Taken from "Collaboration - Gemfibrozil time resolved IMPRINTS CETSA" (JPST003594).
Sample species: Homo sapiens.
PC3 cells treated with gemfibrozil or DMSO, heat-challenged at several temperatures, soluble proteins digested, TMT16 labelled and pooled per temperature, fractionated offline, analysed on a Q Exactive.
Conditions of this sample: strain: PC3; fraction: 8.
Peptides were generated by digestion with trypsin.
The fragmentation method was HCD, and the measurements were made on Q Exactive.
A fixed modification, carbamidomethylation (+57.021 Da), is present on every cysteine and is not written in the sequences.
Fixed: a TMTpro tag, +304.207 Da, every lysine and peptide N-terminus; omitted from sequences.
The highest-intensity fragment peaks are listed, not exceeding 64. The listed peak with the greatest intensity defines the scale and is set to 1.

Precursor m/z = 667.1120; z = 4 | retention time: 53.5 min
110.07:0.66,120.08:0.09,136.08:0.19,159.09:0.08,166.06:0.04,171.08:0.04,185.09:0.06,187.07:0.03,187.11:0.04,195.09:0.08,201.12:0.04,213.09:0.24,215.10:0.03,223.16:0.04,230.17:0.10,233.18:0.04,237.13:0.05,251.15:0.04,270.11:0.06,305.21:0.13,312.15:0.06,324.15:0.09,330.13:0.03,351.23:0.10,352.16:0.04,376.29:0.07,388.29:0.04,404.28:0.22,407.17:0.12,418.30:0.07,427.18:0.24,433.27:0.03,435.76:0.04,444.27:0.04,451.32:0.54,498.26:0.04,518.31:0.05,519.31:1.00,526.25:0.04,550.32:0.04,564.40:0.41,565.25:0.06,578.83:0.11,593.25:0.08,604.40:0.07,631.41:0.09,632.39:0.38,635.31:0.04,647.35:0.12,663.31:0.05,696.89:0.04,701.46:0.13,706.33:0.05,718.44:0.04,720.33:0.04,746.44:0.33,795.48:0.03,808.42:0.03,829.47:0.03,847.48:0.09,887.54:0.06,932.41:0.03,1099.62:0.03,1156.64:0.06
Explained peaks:
110.07 Imm-H
159.09 Imm-W
185.09 int PD-CO
187.11 int DV-CO
195.09 int HG
213.09 int PD
215.10 int DV
223.16 int HL-CO
237.13 int VH
251.15 int HL
270.11 int GPD
305.21 whole tag
312.15 int PDV
324.15 int WH
330.13 int DVD
351.23 y3^2
352.16 int DVH
376.29 a1
404.28 b1
407.17 int HGPD
427.18 int PDVD
435.76 y4-NH3^2
444.27 y4^2
451.32 y1
519.31 b2
526.25 int PDVDV
550.32 y6^2
564.40 y2
578.83 y7^2
604.40 a3
632.39 b3
647.35 y8^2
663.31 int PDVDVH
696.89 y9^2
701.46 y3
718.44 a4
746.44 b4
829.47 b5-H2O
847.48 b5
887.54 y4
1099.62 y6
1156.64 y7
Assignment: VDINTPDVDVHGPDWHLK (prob. 99%)
Chemical formula: C108[13C]14H187N27[15N]4O35 | Calculated mass: 2664.4157 Da | Explained intensity: 83% | Backbone bonds with an ion: 13 of 17 | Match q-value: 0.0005 | From protein: Neuroblast differentiation-associated protein AHNAK (AHNAK, Q09666) | Position in protein: 4762-4779 | Precursor neutral mass: 2664.419 Da | Order taken from the database: P6-D9, P13-D14